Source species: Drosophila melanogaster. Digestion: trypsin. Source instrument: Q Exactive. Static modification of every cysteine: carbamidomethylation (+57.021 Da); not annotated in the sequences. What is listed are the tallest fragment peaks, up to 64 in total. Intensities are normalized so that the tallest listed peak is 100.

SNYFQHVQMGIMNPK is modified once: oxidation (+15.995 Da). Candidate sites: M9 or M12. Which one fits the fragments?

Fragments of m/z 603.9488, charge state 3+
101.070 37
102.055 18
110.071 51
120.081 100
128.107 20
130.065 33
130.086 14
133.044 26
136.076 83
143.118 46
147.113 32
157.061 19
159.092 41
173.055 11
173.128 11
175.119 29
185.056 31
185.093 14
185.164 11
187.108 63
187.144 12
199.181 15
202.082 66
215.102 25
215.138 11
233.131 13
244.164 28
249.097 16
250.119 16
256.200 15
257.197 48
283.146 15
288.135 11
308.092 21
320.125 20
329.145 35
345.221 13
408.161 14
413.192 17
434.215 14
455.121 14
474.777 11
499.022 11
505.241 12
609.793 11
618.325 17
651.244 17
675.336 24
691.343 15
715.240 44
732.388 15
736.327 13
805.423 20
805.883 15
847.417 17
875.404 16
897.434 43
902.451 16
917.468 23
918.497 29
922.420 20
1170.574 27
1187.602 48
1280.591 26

The site is M12: SNYFQHVQMGIM[Oxidation]NPK. The signal assigned to y4 at 505.241, y5 at 618.325 and y6 at 675.336 is compatible with M12 and not with M9.

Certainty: firm
Peaks accounted for: y1 = 147.11, y2 = 244.16, y4 = 505.24, y5 = 618.33, y6 = 675.34, y10 = 1170.57, b2 = 202.08, y1-NH3 = 130.09, b2-NH3 = 185.06, int. FQH = 413.19, imm Q = 101.07, imm H = 110.07, imm F = 120.08, imm Y = 136.08